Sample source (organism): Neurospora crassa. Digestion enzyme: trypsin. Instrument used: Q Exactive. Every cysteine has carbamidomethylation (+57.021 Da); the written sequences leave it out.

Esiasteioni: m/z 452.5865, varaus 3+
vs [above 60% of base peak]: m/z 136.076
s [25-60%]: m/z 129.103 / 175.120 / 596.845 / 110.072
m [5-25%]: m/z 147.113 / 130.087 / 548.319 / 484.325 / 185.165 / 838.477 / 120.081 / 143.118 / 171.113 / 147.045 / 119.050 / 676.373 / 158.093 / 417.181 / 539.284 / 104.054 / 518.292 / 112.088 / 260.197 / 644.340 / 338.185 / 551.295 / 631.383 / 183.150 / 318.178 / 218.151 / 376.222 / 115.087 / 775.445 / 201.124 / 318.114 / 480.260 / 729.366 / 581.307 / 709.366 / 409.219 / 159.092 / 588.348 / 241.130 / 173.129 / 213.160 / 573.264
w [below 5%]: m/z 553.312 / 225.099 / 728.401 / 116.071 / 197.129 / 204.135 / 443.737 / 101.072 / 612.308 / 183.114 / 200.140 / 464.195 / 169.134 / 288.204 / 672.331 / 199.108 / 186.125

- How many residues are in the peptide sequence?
  11 amino acid residues.

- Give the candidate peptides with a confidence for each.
  #1 YPTRPEQPVLR - 0.99

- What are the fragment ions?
  175.120: y1 | 288.204: y2 | 484.325: y4 | 838.477: y7 | 548.319: y9(2+) | 596.845: y10(2+) | 158.093: y1-NH3 | 581.307: internal-PTRPE | 709.366: internal-PTRPEQ | 101.072: immonium Q | 112.088: immonium R-NH3 | 136.076: immonium Y

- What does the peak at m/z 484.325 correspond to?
  m/z 484.325: y4, the last 4 residues (PVLR), charge 1+.

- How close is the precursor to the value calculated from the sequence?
  The m/z calculates to 452.5859, so the error is +1.4 ppm.

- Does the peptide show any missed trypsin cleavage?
  No missed sites.

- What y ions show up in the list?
  y1, y2, y4, y7, y9 and y10.